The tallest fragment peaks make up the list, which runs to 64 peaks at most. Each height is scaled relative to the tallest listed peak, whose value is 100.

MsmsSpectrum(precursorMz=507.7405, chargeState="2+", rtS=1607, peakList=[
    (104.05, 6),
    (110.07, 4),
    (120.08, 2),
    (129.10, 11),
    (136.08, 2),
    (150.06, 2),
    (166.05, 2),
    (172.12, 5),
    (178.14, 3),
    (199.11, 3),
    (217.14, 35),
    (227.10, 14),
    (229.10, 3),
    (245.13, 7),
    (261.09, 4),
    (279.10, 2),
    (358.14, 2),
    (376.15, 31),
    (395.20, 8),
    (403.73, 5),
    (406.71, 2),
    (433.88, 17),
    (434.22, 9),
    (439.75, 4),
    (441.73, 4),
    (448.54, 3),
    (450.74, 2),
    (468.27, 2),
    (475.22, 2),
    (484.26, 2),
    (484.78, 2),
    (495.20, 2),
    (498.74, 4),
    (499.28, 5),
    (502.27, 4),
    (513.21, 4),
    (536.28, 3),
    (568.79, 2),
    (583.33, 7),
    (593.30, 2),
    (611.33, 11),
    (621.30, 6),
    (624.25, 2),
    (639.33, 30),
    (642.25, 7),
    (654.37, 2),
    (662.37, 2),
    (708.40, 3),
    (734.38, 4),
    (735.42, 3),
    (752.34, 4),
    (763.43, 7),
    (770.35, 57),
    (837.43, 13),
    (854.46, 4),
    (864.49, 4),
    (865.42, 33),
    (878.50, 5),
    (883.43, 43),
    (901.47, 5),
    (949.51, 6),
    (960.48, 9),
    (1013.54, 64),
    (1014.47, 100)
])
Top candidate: MLKEHPEM
Estimated confidence: 0.99
Other possibilities: none
Mass error: -1.0 ppm; Explained intensity: 66%; Cleavages seen: 7 of 7; Protein: Zinc finger and SCAN domain-containing protein 25 (ZSCAN25, Q6NSZ9); Location: 1-8; Protein's organism: Homo sapiens
Marked peaks:
1014.47 → parent
770.35 → y6
883.43 → y7
217.14 → a2
865.42 → b7
376.15 → y3
639.33 → b5
227.10 → PE internal
837.43 → a7
611.33 → a5
395.20 → KEH internal
642.25 → y5
245.13 → b2
104.05 → imm. M
513.21 → y4
110.07 → imm. H
502.27 → b4
261.09 → y2-H2O
752.34 → y6-H2O
498.74 → parent-H2O++
199.11 → PE-CO internal
495.20 → y4-H2O
358.14 → y3-H2O
150.06 → y1
279.10 → y2
624.25 → y5-H2O
484.26 → b4-H2O

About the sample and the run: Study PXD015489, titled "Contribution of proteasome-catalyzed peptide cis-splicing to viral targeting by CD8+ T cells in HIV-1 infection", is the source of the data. The sample was prepared from Homo sapiens. Sample details: strain: C8166; material: T cell line cells; treatment: HIV-1 IIIB infection; extract: HLA class I-bound peptides (W6/32 immunoprecipitation). Take into account that no protease digestion was applied to these peptides. Acquisition instrument: Orbitrap Fusion Lumos.